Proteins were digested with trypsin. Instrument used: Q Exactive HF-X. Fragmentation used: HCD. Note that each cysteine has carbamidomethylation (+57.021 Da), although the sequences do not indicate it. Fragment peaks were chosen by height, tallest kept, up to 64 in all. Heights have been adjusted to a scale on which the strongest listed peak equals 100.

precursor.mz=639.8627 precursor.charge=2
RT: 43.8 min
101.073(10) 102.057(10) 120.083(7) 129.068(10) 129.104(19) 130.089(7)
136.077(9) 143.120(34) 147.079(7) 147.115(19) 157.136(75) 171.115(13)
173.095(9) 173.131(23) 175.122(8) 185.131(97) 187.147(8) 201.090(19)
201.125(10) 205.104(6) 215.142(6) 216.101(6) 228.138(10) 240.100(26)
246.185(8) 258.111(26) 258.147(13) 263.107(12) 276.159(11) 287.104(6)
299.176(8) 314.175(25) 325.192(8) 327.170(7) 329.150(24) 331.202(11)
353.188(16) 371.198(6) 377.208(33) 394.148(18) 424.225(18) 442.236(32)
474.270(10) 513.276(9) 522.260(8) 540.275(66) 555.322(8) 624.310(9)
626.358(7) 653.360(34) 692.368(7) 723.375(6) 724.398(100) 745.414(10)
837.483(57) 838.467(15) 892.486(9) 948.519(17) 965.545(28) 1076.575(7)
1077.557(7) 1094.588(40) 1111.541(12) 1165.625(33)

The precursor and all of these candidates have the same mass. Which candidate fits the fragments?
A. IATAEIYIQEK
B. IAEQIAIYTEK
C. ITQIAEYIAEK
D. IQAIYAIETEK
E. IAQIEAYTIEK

B.

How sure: 99%
Assignments: y6+ at 724.398 | b2+ at 185.131 | a2+ at 157.136 | y4+ at 540.275 | y7+ at 837.483 | y9+ at 1094.588 | y5+ at 653.360 | y10+ at 1165.625 | y3+ at 377.208 | b4+ at 442.236 | y8+ at 965.545 | internal EQ-H2O at 240.100 | internal EQ at 258.111 | b3+ at 314.175 | internal AEQ at 329.150 | y1-H2O+ at 129.104 | internal AE at 201.090 | y1+ at 147.115 | b4-H2O+ at 424.225 | y8-NH3+ at 948.519 | internal EQI-H2O at 353.188 | y2-H2O+ at 258.147 | y2+ at 276.159 | E immonium at 102.057 | Q immonium at 101.073 | y8-H2O++ at 474.270 | Y immonium at 136.077 | internal AE-CO at 173.095 | b5+ at 555.322 | y4-H2O+ at 522.260 | y1-NH3+ at 130.089 | y9-H2O+ at 1076.575 | y9-NH3+ at 1077.557 | b6+ at 626.358 | internal EQI at 371.198